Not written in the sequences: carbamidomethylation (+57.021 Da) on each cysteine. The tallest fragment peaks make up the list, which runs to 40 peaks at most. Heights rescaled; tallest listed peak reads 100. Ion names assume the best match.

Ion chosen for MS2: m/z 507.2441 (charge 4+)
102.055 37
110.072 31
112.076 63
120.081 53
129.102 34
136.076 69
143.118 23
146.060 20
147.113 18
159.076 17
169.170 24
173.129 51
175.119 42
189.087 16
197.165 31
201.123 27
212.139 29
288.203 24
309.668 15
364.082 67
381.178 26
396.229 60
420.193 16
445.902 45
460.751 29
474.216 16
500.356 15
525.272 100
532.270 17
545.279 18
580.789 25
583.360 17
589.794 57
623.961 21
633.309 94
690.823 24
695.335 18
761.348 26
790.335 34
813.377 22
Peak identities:
  175.119 y1 +R
  396.229 y6++
  460.751 y7++ +E
  525.272 y8++ +E
  589.794 y9++ +E
  633.309 y10++ +S
  690.823 y11++ +D
  545.279 b4
  761.348 b6 +TD
  381.178 b6++
  580.789 y9-H2O++
  143.118 a1
  102.055 immonium E
  120.081 immonium F
Peptide matches:
#1 (+42.01)-KMKDTDSEEEIREAFR | high, 95%
PTMs: acetylation on the N-terminus | Precursor mass error: -0.0 ppm | Intensity explained: 45% | Bond coverage: 8 of 15 | Residues whose order the peaks leave open: K1-D4, I11-F15

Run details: The biological material was derived from Homo sapiens. Experimental condition: material: prostate tissue, FFPE radical prostatectomy; method: Super-SILAC spike-in standard, Q Exactive; extract: whole cell protein extract, FASP digest, SAX fractionation. The protein sample was treated with trypsin for digestion. Ion dissociation was performed by HCD.